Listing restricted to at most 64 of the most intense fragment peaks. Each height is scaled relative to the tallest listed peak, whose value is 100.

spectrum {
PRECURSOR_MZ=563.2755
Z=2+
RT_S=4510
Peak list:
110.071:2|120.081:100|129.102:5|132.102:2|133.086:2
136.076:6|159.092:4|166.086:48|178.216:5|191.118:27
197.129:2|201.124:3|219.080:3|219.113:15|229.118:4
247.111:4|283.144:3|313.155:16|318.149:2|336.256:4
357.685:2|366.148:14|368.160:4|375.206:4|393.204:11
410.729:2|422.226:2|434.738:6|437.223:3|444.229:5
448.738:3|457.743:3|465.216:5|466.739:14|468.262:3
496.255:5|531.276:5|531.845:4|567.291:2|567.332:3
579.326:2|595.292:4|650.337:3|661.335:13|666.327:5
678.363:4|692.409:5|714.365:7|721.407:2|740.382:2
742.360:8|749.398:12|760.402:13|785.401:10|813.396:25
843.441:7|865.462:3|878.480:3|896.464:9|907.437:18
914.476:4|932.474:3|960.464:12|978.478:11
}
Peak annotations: y1 at 166.086; y2 at 313.155; y5 at 661.335; y6 at 760.402; y7 at 907.437; y8 at 978.478; b2 at 219.113; b3 at 366.148; b4 at 465.216; b6 at 650.337; b7 at 813.396; b8 at 960.464; y7-CH4SO at 843.441; y8-CH4SO at 914.476; b7-CH4SO at 749.398; b8-CH4SO at 896.464; a2 at 191.118; a4 at 437.223; a7 at 785.401; a8 at 932.474; parent-CH4SO^2 at 531.276; int AM(ox) at 219.080; int M(ox)V at 247.111; int AM(ox)V at 318.149; int GYF at 368.160; int M(ox)VK at 375.206; int KGYF at 496.255; Imm-F at 120.081; Imm-Y at 136.076
Peptide: FAM(ox)VKGYFF (99%)
Mods: oxidation on M3; Monoisotopic mass: 1124.5365 Da; Intensity explained: 74%; Bonds covered: 7 of 8; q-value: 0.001; From protein: 7-dehydrocholesterol reductase (DHCR7, Q9UBM7)

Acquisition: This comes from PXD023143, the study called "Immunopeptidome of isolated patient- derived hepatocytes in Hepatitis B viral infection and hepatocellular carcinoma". Sample source (organism): Homo sapiens. Conditions of this sample: extract: HLA-I bound peptides (immunoprecipitation). No digest: the peptides were measured without adding a protease. The fragmentation method was HCD, and the measurements were made on Orbitrap Fusion Lumos.